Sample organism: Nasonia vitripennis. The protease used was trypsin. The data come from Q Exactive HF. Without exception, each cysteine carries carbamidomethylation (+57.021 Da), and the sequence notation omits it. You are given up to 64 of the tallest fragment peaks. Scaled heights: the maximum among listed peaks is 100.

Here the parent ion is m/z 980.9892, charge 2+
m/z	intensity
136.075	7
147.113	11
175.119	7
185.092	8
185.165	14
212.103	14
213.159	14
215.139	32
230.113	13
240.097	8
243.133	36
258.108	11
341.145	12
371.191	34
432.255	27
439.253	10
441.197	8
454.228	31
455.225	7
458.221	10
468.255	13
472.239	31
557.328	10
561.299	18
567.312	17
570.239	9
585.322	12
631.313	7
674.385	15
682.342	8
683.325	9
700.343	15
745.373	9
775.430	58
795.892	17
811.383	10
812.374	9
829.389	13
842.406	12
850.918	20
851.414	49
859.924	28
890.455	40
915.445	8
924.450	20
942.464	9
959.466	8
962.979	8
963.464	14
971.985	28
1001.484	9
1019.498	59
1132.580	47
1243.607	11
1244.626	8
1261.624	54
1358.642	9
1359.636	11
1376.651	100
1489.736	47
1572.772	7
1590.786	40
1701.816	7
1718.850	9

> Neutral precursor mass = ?
1959.964 Da, the result of (m/z minus 1.00728) times 2.

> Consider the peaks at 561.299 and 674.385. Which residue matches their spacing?
The two peaks differ by 113.086; this matches leucine or isoleucine (L/I), residue mass 113.084.

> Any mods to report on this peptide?
None to report.

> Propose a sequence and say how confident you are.
LEQTLDELEDTLEREK, probability 0.99

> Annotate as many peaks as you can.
{"y1": 147.113, "int QT-H2O": 212.103, "a2": 215.139, "int QT": 230.113, "int EQ-H2O": 240.097, "b2": 243.133, "int EQ": 258.108, "b3": 371.191, "y3": 432.255, "b4-H2O": 454.228, "int QTLD": 458.221, "b4": 472.239, "a5": 557.328, "y4": 561.299, "b5-H2O": 567.312, "b5": 585.322, "y10^2+": 631.313, "y5": 674.385, "b6-H2O": 682.342, "b6-NH3": 683.325, "b6": 700.343, "y12^2+": 745.373, "y6": 775.430, "y13^2+": 795.892, "b7-H2O": 811.383, "b7": 829.389, "y14-H2O^2+": 850.918, "y14-NH3^2+": 851.414, "y14^2+": 859.924, "y7": 890.455, "y15-H2O^2+": 915.445, "y15^2+": 924.450, "prec-H2O^2+": 971.985, "y8-H2O": 1001.484, "y8": 1019.498, "y9": 1132.580, "y10-H2O": 1243.607, "y10": 1261.624, "y11-H2O": 1358.642, "y11-NH3": 1359.636, "y11": 1376.651, "y12": 1489.736, "y13-H2O": 1572.772, "y13": 1590.786, "y14-NH3": 1701.816, "y14": 1718.850}

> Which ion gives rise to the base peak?
The peak at m/z 1376.651 is y11: the last 11 residues (DELEDTLEREK), charge 1+.

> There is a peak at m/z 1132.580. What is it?
Peak at m/z 1132.580, assigned y9: the last 9 residues (LEDTLEREK), charge 1+.

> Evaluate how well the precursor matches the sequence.
The m/z should be 980.9891 in theory, so the error is +0.1 ppm.

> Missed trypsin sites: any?
1: after R14.